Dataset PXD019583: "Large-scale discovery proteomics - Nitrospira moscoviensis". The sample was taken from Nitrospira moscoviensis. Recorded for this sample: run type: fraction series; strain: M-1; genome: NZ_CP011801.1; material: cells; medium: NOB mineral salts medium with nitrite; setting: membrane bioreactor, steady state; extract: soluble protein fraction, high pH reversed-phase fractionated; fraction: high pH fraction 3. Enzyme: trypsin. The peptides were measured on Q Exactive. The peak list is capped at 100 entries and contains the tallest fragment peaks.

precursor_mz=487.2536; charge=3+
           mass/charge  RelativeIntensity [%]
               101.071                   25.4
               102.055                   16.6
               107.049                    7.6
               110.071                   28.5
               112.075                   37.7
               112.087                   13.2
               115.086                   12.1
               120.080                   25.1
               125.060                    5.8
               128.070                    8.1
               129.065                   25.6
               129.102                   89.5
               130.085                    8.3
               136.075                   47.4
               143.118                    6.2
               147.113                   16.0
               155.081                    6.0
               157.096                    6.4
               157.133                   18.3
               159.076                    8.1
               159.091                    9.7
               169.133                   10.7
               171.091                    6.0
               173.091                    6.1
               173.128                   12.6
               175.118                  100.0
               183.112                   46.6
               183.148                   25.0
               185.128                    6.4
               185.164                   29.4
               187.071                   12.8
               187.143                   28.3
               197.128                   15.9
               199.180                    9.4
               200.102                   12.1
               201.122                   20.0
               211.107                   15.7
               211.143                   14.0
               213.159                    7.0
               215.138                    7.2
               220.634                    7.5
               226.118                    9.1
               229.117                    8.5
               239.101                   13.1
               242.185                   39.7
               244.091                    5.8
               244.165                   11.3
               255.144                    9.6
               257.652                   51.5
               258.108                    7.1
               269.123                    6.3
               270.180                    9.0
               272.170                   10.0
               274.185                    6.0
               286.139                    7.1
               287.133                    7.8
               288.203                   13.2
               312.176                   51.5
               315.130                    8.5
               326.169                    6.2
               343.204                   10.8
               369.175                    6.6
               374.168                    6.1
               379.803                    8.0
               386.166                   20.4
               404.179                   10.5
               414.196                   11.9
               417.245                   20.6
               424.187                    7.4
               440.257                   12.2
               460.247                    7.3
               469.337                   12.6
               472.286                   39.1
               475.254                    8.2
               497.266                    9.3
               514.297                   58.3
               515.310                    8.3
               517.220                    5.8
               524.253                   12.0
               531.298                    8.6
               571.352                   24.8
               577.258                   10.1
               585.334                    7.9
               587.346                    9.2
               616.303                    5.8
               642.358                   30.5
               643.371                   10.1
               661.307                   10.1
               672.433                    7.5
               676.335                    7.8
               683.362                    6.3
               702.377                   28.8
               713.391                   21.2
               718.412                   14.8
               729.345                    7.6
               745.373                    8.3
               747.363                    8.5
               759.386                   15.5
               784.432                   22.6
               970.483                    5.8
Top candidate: VGEQYVAAGAPIER
Chance of being right: 0.99
Other possibilities: none close
Calculated mass: 1458.7467 Da | Precursor mass error: -5.3 ppm | Matched intensity: 37% | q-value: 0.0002 | Measured neutral mass: 1458.739 Da
Marked peaks:
175.118  y(1)
129.102  a(2)
514.297  y(4)
257.652  y(4)^2
136.075  imm(Y)
642.358  y(6)
101.071  imm(Q)
784.432  y(8)
713.391  y(7)
417.245  y(3)
102.055  imm(E)
112.087  imm(R-NH3)
200.102  int. AAG
414.196  b(4)
577.258  b(5)
497.266  y(4)-NH3
226.118  int. GAP
315.130  int. GEQ
747.363  b(7)
585.334  y(5)
287.133  y(2)-NH3
676.335  b(6)
286.139  b(3)
157.096  b(2)